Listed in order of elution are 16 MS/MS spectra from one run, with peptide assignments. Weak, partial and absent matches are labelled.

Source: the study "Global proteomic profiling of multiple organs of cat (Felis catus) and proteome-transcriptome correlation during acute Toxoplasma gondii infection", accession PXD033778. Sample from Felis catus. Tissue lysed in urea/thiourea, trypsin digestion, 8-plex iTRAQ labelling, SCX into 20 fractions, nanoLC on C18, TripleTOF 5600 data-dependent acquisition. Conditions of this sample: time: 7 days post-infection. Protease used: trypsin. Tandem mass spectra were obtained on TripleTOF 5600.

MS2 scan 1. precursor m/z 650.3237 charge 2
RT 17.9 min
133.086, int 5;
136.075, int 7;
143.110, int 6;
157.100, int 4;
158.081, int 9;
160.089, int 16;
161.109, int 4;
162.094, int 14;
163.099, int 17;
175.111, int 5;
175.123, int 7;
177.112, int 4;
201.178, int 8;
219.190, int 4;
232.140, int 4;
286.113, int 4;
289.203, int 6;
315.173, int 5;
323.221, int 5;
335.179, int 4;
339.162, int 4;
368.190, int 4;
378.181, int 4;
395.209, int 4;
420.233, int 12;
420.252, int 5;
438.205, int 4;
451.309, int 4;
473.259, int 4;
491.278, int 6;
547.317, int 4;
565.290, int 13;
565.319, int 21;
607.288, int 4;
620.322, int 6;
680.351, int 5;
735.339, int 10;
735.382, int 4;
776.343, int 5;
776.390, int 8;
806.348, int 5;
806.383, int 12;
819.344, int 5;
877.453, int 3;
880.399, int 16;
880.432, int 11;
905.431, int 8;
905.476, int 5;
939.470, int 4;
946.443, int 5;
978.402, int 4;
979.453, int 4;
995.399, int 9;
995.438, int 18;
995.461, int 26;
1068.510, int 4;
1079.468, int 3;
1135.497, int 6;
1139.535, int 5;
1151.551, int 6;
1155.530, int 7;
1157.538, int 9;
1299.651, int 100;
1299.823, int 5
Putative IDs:
1. [+304.2054]-DAEDAVYGR (prob. 99%)
PTMs: an iTRAQ 8-plex tag on the N-terminus
Protein match: RRM domain-containing protein (SRSF1, A0ABI7ZQ09)
Location: 66-74
Annotated peaks:
1299.65: precursor
565.32: y5
420.23: b1
806.38: b5
880.43: y8
735.34: b4
136.08: imm(Y)
491.28: b2
620.32: b3
473.26: b2-H2O
232.14: y2
378.18: y3-NH3
395.21: y3
1068.51: b7

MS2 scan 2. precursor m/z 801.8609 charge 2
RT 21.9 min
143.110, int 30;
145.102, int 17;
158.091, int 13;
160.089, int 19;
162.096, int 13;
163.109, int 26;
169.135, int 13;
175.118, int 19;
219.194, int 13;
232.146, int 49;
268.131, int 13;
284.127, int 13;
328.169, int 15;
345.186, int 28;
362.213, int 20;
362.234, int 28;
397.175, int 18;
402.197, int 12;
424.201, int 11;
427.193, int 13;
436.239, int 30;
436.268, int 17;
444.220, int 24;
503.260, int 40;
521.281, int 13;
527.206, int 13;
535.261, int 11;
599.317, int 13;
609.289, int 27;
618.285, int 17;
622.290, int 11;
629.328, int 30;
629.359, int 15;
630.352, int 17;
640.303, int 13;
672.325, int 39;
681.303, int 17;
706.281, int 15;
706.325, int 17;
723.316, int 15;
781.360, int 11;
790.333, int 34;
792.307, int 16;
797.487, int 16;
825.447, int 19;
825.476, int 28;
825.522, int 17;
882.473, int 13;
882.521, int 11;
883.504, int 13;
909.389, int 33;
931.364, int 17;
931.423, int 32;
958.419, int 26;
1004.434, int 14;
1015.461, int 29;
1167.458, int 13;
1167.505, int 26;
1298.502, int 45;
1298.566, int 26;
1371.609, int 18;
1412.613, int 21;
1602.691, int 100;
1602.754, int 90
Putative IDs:
1. [+304.2054]-MYGC[+57.0215]DVEPDGR (prob. 90%)
PTMs: an iTRAQ 8-plex tag on the N-terminus and carbamidomethylation on C4
Annotated peaks:
672.33: y6
444.22: y4
175.12: y1
1371.61: b9
427.19: y4-NH3
158.09: y1-NH3
599.32: b2
1167.46: y10

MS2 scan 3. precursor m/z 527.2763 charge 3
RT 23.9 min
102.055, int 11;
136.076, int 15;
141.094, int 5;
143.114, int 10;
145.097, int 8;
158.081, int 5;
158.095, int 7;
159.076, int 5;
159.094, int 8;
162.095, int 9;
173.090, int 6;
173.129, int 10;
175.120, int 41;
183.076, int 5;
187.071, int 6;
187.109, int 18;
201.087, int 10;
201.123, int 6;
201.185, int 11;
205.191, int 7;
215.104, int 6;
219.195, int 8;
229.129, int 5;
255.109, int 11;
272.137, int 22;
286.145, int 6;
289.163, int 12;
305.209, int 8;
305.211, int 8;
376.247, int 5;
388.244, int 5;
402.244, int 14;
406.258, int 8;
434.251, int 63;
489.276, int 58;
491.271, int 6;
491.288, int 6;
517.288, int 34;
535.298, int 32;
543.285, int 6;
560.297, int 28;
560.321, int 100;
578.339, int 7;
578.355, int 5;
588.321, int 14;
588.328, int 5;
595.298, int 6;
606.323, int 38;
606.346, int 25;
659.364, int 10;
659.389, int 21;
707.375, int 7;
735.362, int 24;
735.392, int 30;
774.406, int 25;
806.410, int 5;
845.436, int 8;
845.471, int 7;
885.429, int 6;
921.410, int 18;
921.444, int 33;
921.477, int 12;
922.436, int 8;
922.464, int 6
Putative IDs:
1. [+304.2054]-ETAEADVASLNR (prob. 99%)
PTMs: an iTRAQ 8-plex tag on the N-terminus
Protein match: Tropomyosin 1 (TPM1, A0ABI7YXE9)
Location: 93-104
Annotated peaks:
560.32: y5
434.25: b1
489.28: y4
175.12: y1
517.29: b2-H2O
921.44: b6
535.30: b2
735.39: b4
606.35: b3
774.41: y7
272.14: y2-NH3
659.39: y6
187.11: int(DV-CO)
402.24: y3
289.16: y2
102.06: imm(E)
173.13: int(SL-CO)
201.09: int(AE)
845.44: y8
145.10: int(TA-CO)
406.26: a1
305.21: tag ion
578.34: a3
158.10: y1-NH3
215.10: int(DV)
173.09: int(TA)
201.12: int(SL)
187.07: int(AD)
543.29: y5-NH3
806.41: b5
159.08: int(AS)
588.33: b3-H2O
183.08: int(AE-H2O)

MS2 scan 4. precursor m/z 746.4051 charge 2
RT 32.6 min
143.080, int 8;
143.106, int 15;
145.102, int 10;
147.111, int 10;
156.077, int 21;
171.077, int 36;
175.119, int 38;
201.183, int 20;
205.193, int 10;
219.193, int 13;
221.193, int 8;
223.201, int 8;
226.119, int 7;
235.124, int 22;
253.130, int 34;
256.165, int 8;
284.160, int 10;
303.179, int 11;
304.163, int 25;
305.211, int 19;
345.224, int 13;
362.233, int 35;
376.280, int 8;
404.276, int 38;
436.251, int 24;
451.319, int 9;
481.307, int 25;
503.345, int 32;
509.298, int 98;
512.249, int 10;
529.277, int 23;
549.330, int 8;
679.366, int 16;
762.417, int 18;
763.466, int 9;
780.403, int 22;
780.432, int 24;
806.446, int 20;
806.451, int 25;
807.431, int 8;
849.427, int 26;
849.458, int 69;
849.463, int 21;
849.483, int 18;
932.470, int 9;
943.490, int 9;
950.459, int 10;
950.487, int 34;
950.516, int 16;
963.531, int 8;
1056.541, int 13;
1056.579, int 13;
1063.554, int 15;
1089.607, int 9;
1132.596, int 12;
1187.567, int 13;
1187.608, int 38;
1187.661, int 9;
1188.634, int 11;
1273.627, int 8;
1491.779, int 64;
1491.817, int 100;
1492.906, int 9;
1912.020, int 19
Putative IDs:
1. [+304.2054]-MLATLEPEQR (prob. 90%)
PTMs: an iTRAQ 8-plex tag on the N-terminus
Protein match: Delta-1-pyrroline-5-carboxylate synthase (ALDH18A1, A0ABI7WVH9)
Location: 378-387
Annotated peaks:
1491.82: precursor
175.12: y1
436.25: b1
529.28: y4
1056.58: y9
303.18: y2
512.25: y4-NH3
943.49: y8
549.33: b2
963.53: b6

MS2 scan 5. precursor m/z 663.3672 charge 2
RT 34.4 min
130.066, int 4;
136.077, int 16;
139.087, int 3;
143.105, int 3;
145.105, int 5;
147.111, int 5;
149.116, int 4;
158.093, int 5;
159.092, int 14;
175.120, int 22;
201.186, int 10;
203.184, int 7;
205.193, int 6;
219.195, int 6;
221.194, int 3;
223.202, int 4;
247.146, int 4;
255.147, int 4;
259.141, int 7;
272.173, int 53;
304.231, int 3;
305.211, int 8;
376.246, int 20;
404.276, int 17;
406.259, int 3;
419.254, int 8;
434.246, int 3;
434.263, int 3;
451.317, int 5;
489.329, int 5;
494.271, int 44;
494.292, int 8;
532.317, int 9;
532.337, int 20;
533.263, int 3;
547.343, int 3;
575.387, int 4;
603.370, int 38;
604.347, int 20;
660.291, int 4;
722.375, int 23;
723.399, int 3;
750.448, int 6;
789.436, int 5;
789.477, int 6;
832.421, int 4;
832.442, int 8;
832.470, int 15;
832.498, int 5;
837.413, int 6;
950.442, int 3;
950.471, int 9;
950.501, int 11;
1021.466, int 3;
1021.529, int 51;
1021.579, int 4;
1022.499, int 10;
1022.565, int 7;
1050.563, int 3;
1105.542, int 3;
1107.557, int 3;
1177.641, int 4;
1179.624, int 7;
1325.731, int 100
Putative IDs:
1. [+304.2054]-ALDIDFATR (prob. 99%)
PTMs: an iTRAQ 8-plex tag on the N-terminus
Protein match: Cytosolic fatty-acid binding proteins domain-containing protein (RBP2, A0ABI7XS30)
Location: 23-31
Annotated peaks:
1325.73: precursor
494.27: y4
722.38: y6
175.12: y1
376.25: b1
832.47: b5
950.50: y8
305.21: tag ion
259.14: y2-NH3
837.41: y7
158.09: y1-NH3
489.33: b2
1050.56: b7

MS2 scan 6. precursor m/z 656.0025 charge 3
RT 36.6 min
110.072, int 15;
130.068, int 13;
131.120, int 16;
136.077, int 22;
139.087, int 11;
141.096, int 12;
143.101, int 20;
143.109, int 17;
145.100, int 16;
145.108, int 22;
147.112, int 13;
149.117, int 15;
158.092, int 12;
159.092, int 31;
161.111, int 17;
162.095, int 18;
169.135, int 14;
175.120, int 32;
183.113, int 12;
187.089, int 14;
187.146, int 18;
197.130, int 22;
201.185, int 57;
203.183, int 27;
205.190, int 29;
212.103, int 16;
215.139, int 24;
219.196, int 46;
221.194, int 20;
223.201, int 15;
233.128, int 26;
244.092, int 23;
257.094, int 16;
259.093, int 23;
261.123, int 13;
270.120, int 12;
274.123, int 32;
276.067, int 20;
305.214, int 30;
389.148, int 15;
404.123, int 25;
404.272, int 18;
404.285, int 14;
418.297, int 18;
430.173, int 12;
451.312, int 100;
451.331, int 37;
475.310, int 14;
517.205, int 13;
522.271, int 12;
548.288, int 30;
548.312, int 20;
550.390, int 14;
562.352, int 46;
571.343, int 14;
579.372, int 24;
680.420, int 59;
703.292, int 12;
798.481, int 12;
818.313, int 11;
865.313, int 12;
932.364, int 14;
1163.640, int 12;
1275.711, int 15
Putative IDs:
1. [+304.2054]-AGDIENAENILTVM[+15.9949]R (prob. 50%)
2. something unlisted (prob. 50%)
Annotated peaks:
175.12: y1
305.21: tag ion
548.29: b3
798.48: y7-CH4SO
158.09: y1-NH3
522.27: y4

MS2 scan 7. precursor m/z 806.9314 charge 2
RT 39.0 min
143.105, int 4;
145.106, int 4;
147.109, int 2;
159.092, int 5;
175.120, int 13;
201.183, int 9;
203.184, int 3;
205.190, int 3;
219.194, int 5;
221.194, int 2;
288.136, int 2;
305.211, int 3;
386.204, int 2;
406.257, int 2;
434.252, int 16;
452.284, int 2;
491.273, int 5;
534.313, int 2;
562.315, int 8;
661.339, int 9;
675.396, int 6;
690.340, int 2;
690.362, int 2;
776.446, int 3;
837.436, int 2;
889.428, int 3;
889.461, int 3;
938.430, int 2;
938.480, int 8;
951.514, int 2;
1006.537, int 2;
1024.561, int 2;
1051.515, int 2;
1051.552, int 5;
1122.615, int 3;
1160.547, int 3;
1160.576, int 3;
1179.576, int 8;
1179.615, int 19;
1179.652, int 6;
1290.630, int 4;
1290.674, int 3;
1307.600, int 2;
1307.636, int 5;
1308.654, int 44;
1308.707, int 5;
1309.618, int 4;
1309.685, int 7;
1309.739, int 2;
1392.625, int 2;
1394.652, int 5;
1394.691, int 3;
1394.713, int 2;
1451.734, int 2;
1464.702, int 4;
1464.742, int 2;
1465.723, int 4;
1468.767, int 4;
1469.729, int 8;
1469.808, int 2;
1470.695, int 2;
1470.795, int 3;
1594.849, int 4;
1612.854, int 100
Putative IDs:
1. [+304.2054]-EGAITFTWVER (prob. 99%)
PTMs: an iTRAQ 8-plex tag on the N-terminus
Protein match: Signal transducer and activator of transcription (STAT1, A0ABI7ZKF4)
Location: 744-754
Annotated peaks:
1612.85: precursor
1179.62: y10
434.25: b1
175.12: y1
938.48: y7
562.32: b3
1309.69: b9
675.40: b4
159.09: imm(W)
1051.55: y8
491.27: b2
1122.62: y9
776.45: b5
305.21: tag ion
837.44: y6
534.31: a3
690.36: y5
1024.56: b7
1006.54: b7-H2O
406.26: a1
386.20: y3-NH3

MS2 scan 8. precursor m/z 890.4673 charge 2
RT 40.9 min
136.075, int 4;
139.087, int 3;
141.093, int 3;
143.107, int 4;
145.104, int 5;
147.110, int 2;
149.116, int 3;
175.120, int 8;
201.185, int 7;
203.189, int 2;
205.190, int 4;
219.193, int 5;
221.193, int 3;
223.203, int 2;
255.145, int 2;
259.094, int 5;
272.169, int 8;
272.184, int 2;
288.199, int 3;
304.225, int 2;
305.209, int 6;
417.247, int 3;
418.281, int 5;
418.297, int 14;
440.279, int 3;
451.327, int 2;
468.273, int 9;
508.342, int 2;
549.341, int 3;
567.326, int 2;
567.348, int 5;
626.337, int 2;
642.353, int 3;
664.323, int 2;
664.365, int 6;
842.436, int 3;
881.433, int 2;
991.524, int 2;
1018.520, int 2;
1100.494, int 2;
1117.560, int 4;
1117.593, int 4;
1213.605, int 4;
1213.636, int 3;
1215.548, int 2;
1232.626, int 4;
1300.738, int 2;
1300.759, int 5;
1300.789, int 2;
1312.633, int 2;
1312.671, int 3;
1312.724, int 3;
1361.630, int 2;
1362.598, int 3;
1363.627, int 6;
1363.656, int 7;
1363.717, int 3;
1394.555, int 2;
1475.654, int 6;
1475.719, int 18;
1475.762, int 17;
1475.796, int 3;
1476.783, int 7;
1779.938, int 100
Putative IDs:
1. [+304.2054]-YVLEEAEQLEPR (prob. 99%)
PTMs: an iTRAQ 8-plex tag on the N-terminus
Protein match: Pre-mRNA-splicing factor 38A (PRPF38A, A0ABI7Z5H4)
Location: 169-180
Annotated peaks:
1779.94: precursor
468.27: b1
272.17: y2
175.12: y1
567.35: b2
1213.61: y10
136.08: imm(Y)
642.35: y5
1312.67: y11
549.34: b2-H2O
842.44: y7
440.28: a1
255.15: y2-NH3
991.52: b6-H2O

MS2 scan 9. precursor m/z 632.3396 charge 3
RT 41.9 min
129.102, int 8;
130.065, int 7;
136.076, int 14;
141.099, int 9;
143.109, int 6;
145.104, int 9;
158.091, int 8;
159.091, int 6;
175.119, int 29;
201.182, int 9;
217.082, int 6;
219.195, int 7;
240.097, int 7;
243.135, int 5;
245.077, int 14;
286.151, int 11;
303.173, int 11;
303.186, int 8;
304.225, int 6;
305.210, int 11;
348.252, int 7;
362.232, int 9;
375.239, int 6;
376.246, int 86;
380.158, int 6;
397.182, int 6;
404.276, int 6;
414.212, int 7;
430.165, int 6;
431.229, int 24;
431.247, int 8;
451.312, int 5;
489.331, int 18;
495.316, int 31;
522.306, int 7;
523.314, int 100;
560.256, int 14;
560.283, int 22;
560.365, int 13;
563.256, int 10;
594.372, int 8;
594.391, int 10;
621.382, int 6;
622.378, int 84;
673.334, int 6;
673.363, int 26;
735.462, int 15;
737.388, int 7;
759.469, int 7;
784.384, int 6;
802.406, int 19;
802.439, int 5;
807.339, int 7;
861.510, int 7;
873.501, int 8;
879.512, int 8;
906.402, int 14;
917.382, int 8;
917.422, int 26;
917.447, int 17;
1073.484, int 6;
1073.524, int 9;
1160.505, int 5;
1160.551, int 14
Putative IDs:
1. [+304.2054]-AFVLSGVDELEQQR (prob. 99%)
PTMs: an iTRAQ 8-plex tag on the N-terminus
Protein match: von Willebrand factor (VWF, A0ABI7ZWC1)
Location: 1508-1521
Annotated peaks:
523.31: b2
376.25: b1
622.38: b3
495.32: a2
175.12: y1
673.36: y5
917.42: y7
431.23: y3
560.28: y4
802.41: y6
735.46: b4
245.08: int(DE)
1160.55: y10
303.17: y2
286.15: y2-NH3
305.21: tag ion
594.39: a3
1073.52: y9
879.51: b6
158.09: y1-NH3
861.51: b6-H2O
414.21: y3-NH3
348.25: a1
784.38: y6-H2O
217.08: int(DE-CO)

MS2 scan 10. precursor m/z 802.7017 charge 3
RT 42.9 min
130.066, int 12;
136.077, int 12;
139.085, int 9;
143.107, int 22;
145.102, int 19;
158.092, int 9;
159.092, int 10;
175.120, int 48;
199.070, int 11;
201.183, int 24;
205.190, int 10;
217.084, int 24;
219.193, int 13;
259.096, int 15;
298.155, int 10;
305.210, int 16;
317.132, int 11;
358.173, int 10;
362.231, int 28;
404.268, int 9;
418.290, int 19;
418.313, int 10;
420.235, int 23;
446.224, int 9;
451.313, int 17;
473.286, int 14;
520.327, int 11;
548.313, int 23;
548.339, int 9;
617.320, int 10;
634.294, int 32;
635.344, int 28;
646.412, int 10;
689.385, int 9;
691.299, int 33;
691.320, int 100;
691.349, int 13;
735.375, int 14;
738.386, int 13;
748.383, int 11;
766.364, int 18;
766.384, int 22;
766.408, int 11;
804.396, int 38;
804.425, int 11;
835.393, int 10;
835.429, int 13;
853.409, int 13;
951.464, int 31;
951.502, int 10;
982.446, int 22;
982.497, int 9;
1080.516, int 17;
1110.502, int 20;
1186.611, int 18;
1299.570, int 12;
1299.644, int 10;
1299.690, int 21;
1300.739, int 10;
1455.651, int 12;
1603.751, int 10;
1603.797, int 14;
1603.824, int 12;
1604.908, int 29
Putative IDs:
1. [+304.2054]-GWSMSEQSEEFIGGMAAER (prob. 99%)
PTMs: an iTRAQ 8-plex tag on the N-terminus
Protein match: LIM zinc-binding domain-containing protein (LIMA1, A0ABI8ABU0)
Location: 635-653
Annotated peaks:
691.32: y7
175.12: y1
804.40: y8
634.29: y6
951.46: y9
362.23: b1
635.34: b3
548.31: b2
982.45: b6
766.38: b4
1110.50: b7
1080.52: y10
305.21: tag ion
853.41: b5
738.39: a4
1455.65: b10
520.33: a2
748.38: b4-H2O
835.39: b5-H2O
159.09: imm(W)
358.17: y3-NH3
158.09: y1-NH3

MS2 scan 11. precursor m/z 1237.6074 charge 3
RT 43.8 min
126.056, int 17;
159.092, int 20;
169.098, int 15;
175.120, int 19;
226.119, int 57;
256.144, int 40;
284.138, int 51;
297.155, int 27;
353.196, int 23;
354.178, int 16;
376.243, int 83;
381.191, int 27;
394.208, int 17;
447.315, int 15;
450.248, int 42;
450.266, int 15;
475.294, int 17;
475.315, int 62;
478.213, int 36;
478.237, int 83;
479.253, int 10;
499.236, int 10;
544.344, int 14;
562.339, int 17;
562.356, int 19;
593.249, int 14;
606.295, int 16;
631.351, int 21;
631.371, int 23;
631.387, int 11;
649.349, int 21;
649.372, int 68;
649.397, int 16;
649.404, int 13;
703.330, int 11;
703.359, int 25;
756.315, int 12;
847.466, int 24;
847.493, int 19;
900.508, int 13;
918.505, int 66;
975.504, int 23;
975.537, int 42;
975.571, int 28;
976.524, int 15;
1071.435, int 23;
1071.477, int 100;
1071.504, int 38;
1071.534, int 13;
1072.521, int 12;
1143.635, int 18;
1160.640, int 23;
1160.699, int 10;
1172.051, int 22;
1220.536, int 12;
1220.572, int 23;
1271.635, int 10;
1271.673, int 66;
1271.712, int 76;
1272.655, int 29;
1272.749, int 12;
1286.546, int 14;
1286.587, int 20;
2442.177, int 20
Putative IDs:
1. [+304.2054]-AVSSPTAGPAQPPPWPQPAPWSQPAFYDSSER (prob. 90%)
PTMs: an iTRAQ 8-plex tag on the N-terminus
Protein match: PDZ domain-containing protein (SYNPO2, A0ABI7XM53)
Location: 635-666
Annotated peaks:
1071.48: y9
376.24: b1
649.37: b4
918.51: b7
1271.67: b11
475.32: b2
226.12: int(QP)
284.14: int(PW)
975.54: b8
256.14: int(PW-CO)
297.16: int(PAQ)
381.19: int(PPW)
703.36: int(PPPWPQ)
1220.57: y21^2+
631.37: b4-H2O
1172.05: y20^2+
159.09: imm(W)
562.36: b3
847.49: b6
175.12: y1
1143.64: b10
394.21: int(PAQP)
354.18: int(GPAQ)
169.10: int(PA)
447.32: a2
544.34: b3-H2O
593.25: y5
1286.55: y11
900.51: b7-H2O
756.32: y6

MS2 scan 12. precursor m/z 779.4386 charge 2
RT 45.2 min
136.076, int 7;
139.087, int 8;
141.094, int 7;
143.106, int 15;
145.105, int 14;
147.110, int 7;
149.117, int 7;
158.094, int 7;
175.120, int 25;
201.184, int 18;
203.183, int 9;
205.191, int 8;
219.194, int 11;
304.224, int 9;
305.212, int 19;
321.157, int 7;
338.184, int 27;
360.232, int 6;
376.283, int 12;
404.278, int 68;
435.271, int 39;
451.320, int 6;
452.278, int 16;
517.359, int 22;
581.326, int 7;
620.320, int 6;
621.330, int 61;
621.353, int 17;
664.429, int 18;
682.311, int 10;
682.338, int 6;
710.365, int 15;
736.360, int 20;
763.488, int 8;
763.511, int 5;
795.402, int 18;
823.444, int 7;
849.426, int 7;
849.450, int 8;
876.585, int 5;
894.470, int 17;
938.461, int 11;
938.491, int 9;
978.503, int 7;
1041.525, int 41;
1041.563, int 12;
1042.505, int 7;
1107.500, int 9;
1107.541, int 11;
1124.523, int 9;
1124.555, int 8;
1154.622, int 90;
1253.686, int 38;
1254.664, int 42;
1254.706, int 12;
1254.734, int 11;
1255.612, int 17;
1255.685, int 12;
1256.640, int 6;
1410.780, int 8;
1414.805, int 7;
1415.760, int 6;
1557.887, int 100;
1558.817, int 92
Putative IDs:
1. [+304.2054]-VIFVISAGEYR (prob. 90%)
PTMs: an iTRAQ 8-plex tag on the N-terminus
Protein match: VWFA domain-containing protein (COL6A6, A0ABI7ZNB0)
Location: 2076-2086
Annotated peaks:
1557.89: precursor
1154.62: y10
404.28: b1
1041.53: y9
338.18: y2
175.12: y1
517.36: b2
305.21: tag ion
664.43: b3
795.40: y7
894.47: y8
376.28: a1
682.31: y6
321.16: y2-NH3
158.09: y1-NH3
136.08: imm(Y)
763.51: b4
876.59: b5

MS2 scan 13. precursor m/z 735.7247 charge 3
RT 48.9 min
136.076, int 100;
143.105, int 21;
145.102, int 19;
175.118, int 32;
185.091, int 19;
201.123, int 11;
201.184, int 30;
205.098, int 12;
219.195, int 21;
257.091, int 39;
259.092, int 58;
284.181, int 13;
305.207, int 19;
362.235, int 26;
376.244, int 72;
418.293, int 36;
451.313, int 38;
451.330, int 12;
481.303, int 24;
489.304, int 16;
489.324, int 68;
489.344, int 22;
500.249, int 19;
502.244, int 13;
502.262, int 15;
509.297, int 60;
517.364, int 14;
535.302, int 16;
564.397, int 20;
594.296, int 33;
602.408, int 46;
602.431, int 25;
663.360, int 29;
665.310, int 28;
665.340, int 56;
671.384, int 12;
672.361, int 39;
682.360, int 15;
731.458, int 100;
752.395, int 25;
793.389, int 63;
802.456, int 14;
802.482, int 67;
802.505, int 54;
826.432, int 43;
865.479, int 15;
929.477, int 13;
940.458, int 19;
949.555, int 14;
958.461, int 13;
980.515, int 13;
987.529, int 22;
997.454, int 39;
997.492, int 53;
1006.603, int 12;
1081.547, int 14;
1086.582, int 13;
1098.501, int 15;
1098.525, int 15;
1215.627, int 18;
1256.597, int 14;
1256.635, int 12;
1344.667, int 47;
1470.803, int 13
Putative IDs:
1. [+304.2054]-ALLEAFGTTGFQATNFGR (prob. 99%)
PTMs: an iTRAQ 8-plex tag on the N-terminus
Protein match: Deoxyhypusine synthase (A0ABI8AKK8)
Location: 43-60
Annotated peaks:
731.46: b4
376.24: b1
793.39: y7
665.34: y6
802.51: b5
997.49: y9
602.41: b3
594.30: y5
175.12: y1
940.46: y8
1098.53: y10
949.56: b6
1256.60: y12
1006.60: b7

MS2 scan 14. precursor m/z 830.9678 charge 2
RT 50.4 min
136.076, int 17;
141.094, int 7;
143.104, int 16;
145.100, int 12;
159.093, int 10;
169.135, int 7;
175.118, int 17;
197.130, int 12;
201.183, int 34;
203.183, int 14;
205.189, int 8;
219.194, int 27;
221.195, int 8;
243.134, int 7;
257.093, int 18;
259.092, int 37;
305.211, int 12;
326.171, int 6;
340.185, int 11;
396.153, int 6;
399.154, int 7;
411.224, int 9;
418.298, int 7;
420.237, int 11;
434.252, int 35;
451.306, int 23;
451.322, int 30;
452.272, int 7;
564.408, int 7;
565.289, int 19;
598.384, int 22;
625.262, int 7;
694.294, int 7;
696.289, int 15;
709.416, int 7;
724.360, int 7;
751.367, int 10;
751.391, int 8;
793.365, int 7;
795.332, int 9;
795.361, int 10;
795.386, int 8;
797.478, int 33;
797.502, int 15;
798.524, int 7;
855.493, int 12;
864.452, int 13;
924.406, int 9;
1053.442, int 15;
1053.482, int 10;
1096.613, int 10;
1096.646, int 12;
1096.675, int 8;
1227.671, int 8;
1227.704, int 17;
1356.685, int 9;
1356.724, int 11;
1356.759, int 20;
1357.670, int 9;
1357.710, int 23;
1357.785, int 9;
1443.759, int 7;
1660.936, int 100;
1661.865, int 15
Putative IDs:
1. [+304.2054]-EMWIPELAVLR (prob. 99%)
PTMs: an iTRAQ 8-plex tag on the N-terminus
Protein match: Tetratricopeptide repeat protein 27 (TTC27, A0ABI7XAB8)
Location: 4-14
Annotated peaks:
1660.94: precursor
434.25: b1
797.48: y7
565.29: b2
175.12: y1
1227.70: y10
864.45: b4
1096.65: y9
305.21: tag ion
159.09: imm(W)
751.37: b3

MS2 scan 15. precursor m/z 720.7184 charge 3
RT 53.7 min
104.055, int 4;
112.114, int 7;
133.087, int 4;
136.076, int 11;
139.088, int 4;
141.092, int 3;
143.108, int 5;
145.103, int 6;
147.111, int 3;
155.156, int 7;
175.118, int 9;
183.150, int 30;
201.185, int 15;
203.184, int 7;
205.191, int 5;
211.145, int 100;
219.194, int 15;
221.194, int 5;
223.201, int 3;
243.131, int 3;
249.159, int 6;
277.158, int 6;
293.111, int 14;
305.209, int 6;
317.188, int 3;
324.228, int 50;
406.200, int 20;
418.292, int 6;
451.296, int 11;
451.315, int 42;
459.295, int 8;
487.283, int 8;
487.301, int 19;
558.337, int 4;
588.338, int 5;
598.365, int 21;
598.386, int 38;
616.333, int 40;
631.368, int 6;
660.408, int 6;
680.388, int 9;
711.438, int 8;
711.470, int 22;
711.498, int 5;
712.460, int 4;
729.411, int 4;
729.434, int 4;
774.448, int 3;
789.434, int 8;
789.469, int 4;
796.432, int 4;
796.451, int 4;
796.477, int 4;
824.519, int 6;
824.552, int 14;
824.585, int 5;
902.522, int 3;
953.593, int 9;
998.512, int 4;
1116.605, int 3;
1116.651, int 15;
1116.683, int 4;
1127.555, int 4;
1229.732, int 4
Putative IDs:
1. [+304.2054]-GVSTFMAEMLETASILR (prob. 90%)
PTMs: an iTRAQ 8-plex tag on the N-terminus
Protein match: DNA mismatch repair protein (MSH2, A0ABI7X5L3)
Location: 796-812
Annotated peaks:
175.12: y1
789.43: y7
305.21: tag ion
631.37: b4-H2O
660.41: y6
104.06: imm(M)
998.51: b7
1127.56: b8
796.45: b5
902.52: y8

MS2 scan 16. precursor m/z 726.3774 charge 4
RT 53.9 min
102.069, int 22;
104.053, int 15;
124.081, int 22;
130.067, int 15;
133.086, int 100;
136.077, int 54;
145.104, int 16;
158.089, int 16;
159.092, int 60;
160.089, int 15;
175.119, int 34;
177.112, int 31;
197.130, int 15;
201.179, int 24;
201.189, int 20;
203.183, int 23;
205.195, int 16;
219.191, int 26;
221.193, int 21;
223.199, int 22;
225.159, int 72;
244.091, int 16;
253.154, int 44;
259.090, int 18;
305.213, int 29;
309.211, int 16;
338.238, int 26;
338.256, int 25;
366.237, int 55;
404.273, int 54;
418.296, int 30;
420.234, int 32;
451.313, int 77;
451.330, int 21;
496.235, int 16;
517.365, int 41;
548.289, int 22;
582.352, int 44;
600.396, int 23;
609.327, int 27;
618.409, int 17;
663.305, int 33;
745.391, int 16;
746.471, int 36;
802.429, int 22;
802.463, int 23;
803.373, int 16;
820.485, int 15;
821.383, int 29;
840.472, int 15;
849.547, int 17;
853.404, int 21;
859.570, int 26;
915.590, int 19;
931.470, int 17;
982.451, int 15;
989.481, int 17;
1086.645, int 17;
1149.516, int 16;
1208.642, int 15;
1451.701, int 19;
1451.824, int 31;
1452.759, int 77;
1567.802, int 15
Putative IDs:
1. [+304.2054]-VLTQIGTSIQDFIEAEDELSSFR (prob. 90%)
PTMs: an iTRAQ 8-plex tag on the N-terminus
Protein match: Periostin (POSTN, A0ABI7ZPA9)
Location: 229-251
Annotated peaks:
404.27: b1
517.37: b2
746.47: b4
175.12: y1
305.21: tag ion
609.33: y5
859.57: b5
600.40: b3-H2O
853.40: y7
1086.65: b8-H2O
618.41: b3
158.09: y1-NH3
982.45: y8